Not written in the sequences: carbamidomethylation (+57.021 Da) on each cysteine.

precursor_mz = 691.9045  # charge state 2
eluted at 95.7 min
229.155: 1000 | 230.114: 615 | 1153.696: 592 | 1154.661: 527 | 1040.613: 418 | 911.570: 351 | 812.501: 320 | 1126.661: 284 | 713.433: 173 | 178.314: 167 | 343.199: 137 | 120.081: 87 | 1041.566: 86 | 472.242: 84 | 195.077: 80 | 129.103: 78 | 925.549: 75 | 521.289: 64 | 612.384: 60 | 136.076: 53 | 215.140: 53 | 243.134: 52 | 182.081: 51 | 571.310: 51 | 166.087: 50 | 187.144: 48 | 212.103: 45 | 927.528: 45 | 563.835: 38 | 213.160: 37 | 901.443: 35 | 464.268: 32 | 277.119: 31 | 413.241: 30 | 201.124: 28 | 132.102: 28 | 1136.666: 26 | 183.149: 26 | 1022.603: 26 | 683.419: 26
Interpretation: TQLEVVTRNLPL (secure, 99%)
Modified residues: none
Elemental formula: C61H107N17O19
Calculated monoisotopic mass: 1381.7929 Da
Precursor error: +1.1 ppm
Explained intensity: 85%
Bonds covered: 10 of 11
Protein match: FRAS1-related extracellular matrix protein 2 (FREM2, Q5SZK8)
Position in protein: 177-188
Observed mass: 1381.794 Da
Residues whose order the peaks leave open: T1-Q2
Assigned peaks:
132.102 y1
201.124 VT internal
212.103 b2-H2O
215.140 LE-CO internal
229.155 y2
230.114 b2
243.134 LE internal
343.199 b3
464.268 b8++
472.242 b4
521.289 b9++
571.310 b5
612.384 y5
713.433 y6
812.501 y7
911.570 y8
927.528 b8
1022.603 y9-H2O
1040.613 y9
1041.566 b9
1126.661 a10
1136.666 y10-NH3
1153.696 y10
1154.661 b10

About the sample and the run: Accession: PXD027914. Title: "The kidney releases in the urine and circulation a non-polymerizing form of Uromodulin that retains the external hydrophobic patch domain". Sample species: Homo sapiens. The sample: method: Orbitrap Fusion Lumos, chymotrypsin digest, EThcD. The sample was digested using chymotrypsin. Method used for fragmentation: HCD.